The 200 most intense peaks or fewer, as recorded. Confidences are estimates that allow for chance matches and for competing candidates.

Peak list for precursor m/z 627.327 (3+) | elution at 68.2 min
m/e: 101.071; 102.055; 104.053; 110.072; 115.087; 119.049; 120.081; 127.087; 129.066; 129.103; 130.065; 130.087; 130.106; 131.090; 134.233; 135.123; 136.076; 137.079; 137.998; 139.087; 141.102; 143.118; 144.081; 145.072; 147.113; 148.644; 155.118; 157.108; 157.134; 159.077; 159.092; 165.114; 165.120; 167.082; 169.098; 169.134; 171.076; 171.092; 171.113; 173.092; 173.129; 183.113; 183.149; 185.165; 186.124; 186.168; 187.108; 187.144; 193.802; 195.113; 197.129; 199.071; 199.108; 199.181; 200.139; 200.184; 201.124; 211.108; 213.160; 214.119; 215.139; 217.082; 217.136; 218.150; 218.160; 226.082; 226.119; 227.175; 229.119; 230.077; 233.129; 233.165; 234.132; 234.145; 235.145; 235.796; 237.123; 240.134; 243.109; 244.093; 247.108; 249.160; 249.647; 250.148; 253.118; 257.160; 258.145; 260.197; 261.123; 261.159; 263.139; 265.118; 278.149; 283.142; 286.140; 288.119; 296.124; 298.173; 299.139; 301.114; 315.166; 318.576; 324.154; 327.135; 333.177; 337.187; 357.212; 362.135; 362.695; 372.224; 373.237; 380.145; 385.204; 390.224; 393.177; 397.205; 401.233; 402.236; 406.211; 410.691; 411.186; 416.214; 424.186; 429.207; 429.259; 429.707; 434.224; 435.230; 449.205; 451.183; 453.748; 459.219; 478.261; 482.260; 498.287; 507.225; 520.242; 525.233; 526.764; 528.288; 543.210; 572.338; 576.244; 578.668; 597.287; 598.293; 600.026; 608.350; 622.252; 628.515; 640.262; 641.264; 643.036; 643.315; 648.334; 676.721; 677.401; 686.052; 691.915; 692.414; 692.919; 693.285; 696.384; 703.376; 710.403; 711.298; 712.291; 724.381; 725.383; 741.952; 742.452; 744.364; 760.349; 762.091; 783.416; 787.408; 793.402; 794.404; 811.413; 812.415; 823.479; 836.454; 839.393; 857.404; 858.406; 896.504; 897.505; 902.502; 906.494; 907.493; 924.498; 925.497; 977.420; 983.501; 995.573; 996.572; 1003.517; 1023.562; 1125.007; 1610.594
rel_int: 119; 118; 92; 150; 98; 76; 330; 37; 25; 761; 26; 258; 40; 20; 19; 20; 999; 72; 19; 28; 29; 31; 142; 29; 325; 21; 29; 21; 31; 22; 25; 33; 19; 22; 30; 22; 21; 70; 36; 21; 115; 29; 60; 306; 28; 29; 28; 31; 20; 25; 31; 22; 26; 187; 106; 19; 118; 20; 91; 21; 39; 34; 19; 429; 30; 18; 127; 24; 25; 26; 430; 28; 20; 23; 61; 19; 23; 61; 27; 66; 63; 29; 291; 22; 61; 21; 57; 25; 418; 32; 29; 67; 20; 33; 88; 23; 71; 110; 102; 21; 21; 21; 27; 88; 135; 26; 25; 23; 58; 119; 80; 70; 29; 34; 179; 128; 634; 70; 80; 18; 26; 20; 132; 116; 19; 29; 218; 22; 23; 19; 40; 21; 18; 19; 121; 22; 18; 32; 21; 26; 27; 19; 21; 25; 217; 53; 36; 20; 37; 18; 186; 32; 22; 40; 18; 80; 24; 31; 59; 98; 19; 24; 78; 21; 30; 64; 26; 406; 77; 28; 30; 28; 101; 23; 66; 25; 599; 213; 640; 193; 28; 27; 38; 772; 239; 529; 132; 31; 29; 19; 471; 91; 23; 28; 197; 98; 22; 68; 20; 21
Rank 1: RMLPPESLVPYYTDAK (secure, 99%)
Molecular formula: C86H134N20O25S
Matched intensity: 74%
Backbone bonds with an ion: 13 of 15
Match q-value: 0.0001
Precursor neutral mass: 1878.959 Da
Marked peaks: 136.076 imm. Y, 857.404 y_7, 129.103 y_1-H2O, 811.413 b_7, 401.233 b_3, 793.402 b_7-H2O, 896.504 a_8, 924.498 b_8, 233.129 int. PY-CO, 218.150 y_2, 261.123 int. PY, 724.381 b_6, 147.113 y_1, 185.165 int. LV-CO, 249.647 b_4^2+, 130.087 y_1-NH3, 858.406 y_7 13C, 434.224 y_4, 597.287 y_5, 794.404 b_7-H2O 13C, 995.573 a_9, 812.415 b_7 13C, 640.262 int. PYYTD, 333.177 y_3, 897.505 a_8 13C, 424.186 int. PYY, 397.205 b_7-H2O^2+, 498.287 b_4, 102.055 imm. E, 201.124 int. SL, 429.207 y_7^2+, 173.129 int. SL-CO, 298.173 b_5^2+, 200.139 y_2-H2O, 299.139 int. YY-CO, 760.349 y_6, 996.572 a_9 13C, 104.053 imm. M, 213.160 int. LV, 925.497 b_8 13C, 327.135 int. YY, 406.211 b_7^2+, 373.237 a_3, 696.384 a_6, 725.383 b_6 13C, 137.079 imm. Y 13C, 402.236 b_3 13C, 380.145 int. YTD, 1023.562 b_9, 265.118 int. YT, 783.416 a_7, 711.298 int. PYYTDA, 247.108 int. YT-H2O, 362.695 b_6^2+, 598.293 y_5 13C, 130.106 y_1-H2O 13C, 643.315 y_11^2+, 453.748 b_8-H2O^2+, 839.393 y_7-H2O, 217.082 int. ES, 525.233 int. PYYT, 641.264 int. PYYTD 13C, 197.129 int. VP, 186.168 int. LV-CO 13C, 183.113 int. SL-H2O, 429.707 y_7^2+ 13C, 906.494 b_8-H2O, 543.210 int. YYTD, 324.154 int. PPE, 411.186 int. PPES, 195.113 int. PP, 288.119 int. TDA, 237.123 int. YT-CO, 362.135 int. YTD-H2O, 435.230 y_4 13C, 250.148 b_4^2+ 13C, 169.134 int. VP-CO, 199.071 int. ES-H2O, 315.166 y_3-H2O, 526.764 y_9-NH3^2+, 416.214 y_4-H2O, 131.090 y_1-NH3 13C, 234.132 int. PY-CO 13C, 907.493 b_8-H2O 13C, 451.183 int. YTDA

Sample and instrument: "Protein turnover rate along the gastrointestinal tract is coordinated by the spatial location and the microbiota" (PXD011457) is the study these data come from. In terms of species, the sample is from Mus musculus. The study measures protein turnover and expression of intestinal epithelial cell proteins in mice by in vivo stable isotope labelling over time. Five intestinal segments are compared, and germ-free mice are compared with conventionally raised mice. Experimental condition: fraction: SAX fraction pH 3. For digestion, trypsin was used. Method used for fragmentation: HCD.